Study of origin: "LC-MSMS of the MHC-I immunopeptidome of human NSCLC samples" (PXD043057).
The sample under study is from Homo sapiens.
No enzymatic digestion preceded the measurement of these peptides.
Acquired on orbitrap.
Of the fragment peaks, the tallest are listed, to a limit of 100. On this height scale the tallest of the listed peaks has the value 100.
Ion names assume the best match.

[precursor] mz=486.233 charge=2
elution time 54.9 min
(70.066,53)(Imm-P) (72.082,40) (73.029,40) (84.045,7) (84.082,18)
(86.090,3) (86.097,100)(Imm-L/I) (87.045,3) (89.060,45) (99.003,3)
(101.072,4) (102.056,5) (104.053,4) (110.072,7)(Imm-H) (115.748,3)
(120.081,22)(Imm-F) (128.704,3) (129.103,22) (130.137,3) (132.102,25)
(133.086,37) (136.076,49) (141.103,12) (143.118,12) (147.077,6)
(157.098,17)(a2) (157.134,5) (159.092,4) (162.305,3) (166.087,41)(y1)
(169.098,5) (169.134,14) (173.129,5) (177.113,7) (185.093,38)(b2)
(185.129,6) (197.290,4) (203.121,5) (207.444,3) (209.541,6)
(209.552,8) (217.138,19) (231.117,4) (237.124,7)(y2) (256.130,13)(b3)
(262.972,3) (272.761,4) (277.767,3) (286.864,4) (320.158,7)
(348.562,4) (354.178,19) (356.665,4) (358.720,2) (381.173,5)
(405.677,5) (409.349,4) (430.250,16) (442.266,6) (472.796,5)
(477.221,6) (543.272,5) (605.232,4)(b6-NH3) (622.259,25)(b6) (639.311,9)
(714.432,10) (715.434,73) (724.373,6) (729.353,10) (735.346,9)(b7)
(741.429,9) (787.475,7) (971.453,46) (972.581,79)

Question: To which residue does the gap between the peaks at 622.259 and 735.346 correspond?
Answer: It works out to 113.087, which fits leucine or isoleucine (L/I) (residue mass 113.084).

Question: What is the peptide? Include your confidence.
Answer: {"SPAHDNIAF": "confident, 98%"}

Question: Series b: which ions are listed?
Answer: b2, b3, b6 and b7.

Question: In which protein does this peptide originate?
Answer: Inositol 1,4,5-triphosphate receptor associated 2 (IRAG2, Q12912), residues 140 to 148.

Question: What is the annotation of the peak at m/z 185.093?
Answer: m/z 185.093 is assigned as b2, that is, the first 2 residues (SP), charge 1+.